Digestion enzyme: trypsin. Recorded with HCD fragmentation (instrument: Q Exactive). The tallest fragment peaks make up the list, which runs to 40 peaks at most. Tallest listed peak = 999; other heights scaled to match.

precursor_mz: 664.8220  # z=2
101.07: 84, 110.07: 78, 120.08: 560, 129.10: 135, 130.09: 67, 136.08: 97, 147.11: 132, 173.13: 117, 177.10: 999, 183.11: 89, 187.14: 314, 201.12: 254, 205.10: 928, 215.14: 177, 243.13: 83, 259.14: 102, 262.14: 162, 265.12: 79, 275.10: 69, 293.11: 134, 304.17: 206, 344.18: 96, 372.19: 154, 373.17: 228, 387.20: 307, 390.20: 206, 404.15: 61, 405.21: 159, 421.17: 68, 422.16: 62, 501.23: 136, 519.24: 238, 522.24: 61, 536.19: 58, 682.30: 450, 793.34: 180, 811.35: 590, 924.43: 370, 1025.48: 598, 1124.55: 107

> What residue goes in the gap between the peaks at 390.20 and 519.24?
gap=129.04; residue=glutamate (E); residue mass=129.04

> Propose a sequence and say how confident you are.
GFVTIEYEQDK (99%)

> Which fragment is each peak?
y1 +K at 147.11, y2 +D at 262.14, y3 +Q at 390.20, y4 +E at 519.24, y5 +Y at 682.30, y6 +E at 811.35, y7 +I at 924.43, y8 +T at 1025.48, y9 +V at 1124.55, b2 +GF at 205.10, b3 +V at 304.17, b4 +T at 405.21, y1-H2O at 129.10, y1-NH3 at 130.09, y3-H2O at 372.19, y3-NH3 at 373.17, y4-H2O at 501.23, y6-H2O at 793.34, b4-H2O at 387.20, a2 at 177.10, internal VT-CO at 173.13, internal VT-H2O at 183.11, internal TI-CO at 187.14, internal VT at 201.12, internal TI at 215.14, internal IE at 243.13, internal EY-CO at 265.12, internal EY-H2O at 275.10, internal EY at 293.11, internal TIE at 344.18, internal EYE-H2O at 404.15, internal YEQ at 421.17, internal EYE at 422.16, immonium Q at 101.07, immonium F at 120.08, immonium Y at 136.08

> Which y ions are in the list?
y1, y2, y3, y4, y5, y6, y7, y8 and y9.

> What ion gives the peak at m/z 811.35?
The ion at m/z 811.35 is y6, corresponding to the last 6 residues (EYEQDK), charge 1+.

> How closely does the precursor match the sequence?
Taking 664.8221 as the calculated m/z, the error equals -0.1 ppm.

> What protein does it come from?
Uncharacterized protein (CG12608, C5I7E2), residues 351 to 361; number of other genes with the same peptide: 17.